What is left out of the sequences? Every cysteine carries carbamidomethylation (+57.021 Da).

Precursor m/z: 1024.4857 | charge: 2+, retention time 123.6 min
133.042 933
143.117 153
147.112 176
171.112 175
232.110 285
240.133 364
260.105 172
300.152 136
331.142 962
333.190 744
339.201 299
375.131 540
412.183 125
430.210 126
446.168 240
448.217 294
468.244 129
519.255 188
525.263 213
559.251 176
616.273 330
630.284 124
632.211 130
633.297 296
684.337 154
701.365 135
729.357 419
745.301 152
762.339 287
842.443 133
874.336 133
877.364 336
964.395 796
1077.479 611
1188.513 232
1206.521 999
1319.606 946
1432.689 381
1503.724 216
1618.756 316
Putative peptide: GLCVDALIELSDENADWK (0.99)
Modified residues: only the fixed ones | Chemical formula: C88H138N22O32S | Calculated mass: 2046.9568 Da | Mass error: +0.0 ppm | Explained intensity: 85% | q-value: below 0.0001 | From protein: Follistatin-related protein 1 (FSTL1, Q12841) | Species: Homo sapiens
Fragment ions:
133.042 933 imm C(cam)
143.117 153 a2
147.112 176 y1
171.112 175 b2
232.110 285 int. CV-28
240.133 364 unknown
260.105 172 int. CV
300.152 136 int. DAL
331.142 962 b3
333.190 744 y2
339.201 299 unknown
375.131 540 int. CVD
412.183 125 unknown
430.210 126 b4
446.168 240 int. CVDA
448.217 294 y3
468.244 129 unknown
519.255 188 y4
525.263 213 unknown
559.251 176 unknown
616.273 330 b6
630.284 124 unknown
632.211 130 unknown
633.297 296 y5
684.337 154 unknown
701.365 135 a7
729.357 419 b7
745.301 152 unknown
762.339 287 y6
842.443 133 b8
874.336 133 unknown
877.364 336 y7
964.395 796 y8
1077.479 611 y9
1188.513 232 y10-18
1206.521 999 y10
1319.606 946 y11
1432.689 381 y12
1503.724 216 y13
1618.756 316 y14

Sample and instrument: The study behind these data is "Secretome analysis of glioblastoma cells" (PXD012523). Origin (species): Homo sapiens. Experimental condition: strain: LN308 glioblastoma cell line; material: conditioned medium (secretome); medium: serum-free DMEM; extract: ethanol-precipitated proteins, tryptic digest. Proteins were subjected to digestion with trypsin. Acquisition details: instrument Q Exactive, fragmentation HCD.